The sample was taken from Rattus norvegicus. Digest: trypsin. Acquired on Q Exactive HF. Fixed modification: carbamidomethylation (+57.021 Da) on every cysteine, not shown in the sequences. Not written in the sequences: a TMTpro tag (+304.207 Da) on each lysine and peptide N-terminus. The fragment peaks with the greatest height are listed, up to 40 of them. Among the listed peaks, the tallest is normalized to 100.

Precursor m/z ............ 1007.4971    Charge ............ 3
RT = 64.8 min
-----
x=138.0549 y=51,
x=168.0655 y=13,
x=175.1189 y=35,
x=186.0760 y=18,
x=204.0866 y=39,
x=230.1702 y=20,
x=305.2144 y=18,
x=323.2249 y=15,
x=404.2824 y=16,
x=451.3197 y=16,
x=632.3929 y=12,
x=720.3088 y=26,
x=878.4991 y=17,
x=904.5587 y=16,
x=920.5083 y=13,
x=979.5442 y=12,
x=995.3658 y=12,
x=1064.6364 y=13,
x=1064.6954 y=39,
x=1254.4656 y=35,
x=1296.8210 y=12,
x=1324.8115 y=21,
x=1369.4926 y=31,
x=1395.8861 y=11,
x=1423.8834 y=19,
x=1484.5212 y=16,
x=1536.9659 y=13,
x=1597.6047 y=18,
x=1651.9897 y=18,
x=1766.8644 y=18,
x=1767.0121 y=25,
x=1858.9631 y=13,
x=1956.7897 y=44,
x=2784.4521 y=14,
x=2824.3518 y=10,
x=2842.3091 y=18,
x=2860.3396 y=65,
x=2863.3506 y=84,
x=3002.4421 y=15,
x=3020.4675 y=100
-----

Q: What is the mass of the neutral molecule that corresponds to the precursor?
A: 3019.469 Da [(m/z − 1.00728) × 3].

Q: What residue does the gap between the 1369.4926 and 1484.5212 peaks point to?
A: The peaks are 115.0286 apart, matching aspartate (D) with residue mass 115.0269.

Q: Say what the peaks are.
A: [(175.12, "y1 +R"), (720.31, "y6"), (995.37, "y8 +CD"), (1254.47, "y10 +QM"), (1369.49, "y11 +D"), (1484.52, "y12 +D"), (1597.60, "y13 +L"), (1956.79, "y16 +PYV"), (404.28, "b1 +V"), (632.39, "b3 +EV"), (1064.70, "b4 +K"), (1324.81, "b6 +PY"), (1423.88, "b7 +V"), (1536.97, "b8 +L"), (1651.99, "b9 +D"), (1767.01, "b10 +D"), (1296.82, "a6"), (1395.89, "a7"), (3020.47, "precursor"), (305.21, "tag ion")]

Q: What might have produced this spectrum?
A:
  VEVKPYVLDDQMCDECQGAR - very strong, 99%

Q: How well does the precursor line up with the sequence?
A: The calculated m/z equals 1007.4972; accordingly, the error equals -0.1 ppm.

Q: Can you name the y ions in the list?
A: y1, y6, y8, y10, y11, y12, y13 and y16.

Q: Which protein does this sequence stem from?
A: Cytoplasmic polyadenylation element binding protein 2 (Cpeb2, A0ABK0LST5), residues 962 to 981.